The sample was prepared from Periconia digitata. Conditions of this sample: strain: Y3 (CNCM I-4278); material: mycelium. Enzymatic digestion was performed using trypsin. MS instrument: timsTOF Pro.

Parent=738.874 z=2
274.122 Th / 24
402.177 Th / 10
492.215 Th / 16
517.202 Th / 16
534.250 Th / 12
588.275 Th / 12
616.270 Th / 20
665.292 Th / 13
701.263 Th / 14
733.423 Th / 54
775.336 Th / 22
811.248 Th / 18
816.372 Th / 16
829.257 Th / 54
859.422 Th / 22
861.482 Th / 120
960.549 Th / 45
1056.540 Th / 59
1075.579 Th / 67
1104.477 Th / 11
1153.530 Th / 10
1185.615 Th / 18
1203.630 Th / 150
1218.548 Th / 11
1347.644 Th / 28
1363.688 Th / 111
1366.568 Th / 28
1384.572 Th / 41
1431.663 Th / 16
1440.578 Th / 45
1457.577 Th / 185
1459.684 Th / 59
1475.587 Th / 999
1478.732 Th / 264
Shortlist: {"LC(cam)QDVQC(cam)SLIIK": "99%"}
Mods: carbamidomethylation on C2 and carbamidomethylation on C7 | Protein: Endonuclease (PDIGIT_LOCUS7588, A0A9W4UGE3) | Position in protein: 309-320 | Species: Periconia digitata | Measured neutral mass: 1475.733 Da | Residues the ladder does not order: C7-L9, I10-K12
Annotated peaks:
b2 274.122
b3 402.177
b4 517.202
a5 588.275
b5 616.270
y6 733.423
y7 861.482
y8 960.549
y9 1075.579
b9 1104.477
y10-H2O 1185.615
y10 1203.630
y11 1363.688